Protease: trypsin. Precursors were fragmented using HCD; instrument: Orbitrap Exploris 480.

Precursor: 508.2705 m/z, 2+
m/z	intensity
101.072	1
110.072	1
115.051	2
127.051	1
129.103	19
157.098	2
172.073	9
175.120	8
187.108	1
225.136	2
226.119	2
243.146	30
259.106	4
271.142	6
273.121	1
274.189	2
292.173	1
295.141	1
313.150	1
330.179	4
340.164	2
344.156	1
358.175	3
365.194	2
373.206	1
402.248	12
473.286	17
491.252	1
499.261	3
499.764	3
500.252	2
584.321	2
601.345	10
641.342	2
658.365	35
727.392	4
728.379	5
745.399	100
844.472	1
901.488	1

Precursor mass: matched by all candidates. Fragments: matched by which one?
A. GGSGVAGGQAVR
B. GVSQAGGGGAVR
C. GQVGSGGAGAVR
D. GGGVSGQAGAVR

Pick D, GGGVSGQAGAVR.

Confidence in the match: 99%
Annotated peaks:
y8	745.399
y7	658.365
a4	243.146
internal-GV-CO	129.103
y5	473.286
y4	402.248
y6	601.345
b3	172.073
y1	175.120
b4	271.142
y8-NH3	728.379
y8-H2O	727.392
a5	330.179
b5	358.175
p-H2O++ M+1	499.764
p-H2O++	499.261
y7-NH3	641.342
internal-GV	157.098
y2	274.189
y6-NH3	584.321
b2	115.051
b5-H2O	340.164
y9	844.472
y8++	373.206
internal-VS	187.108
y10	901.488
internal-SGQA	344.156
internal-SGQ	273.121
immonium Q	101.072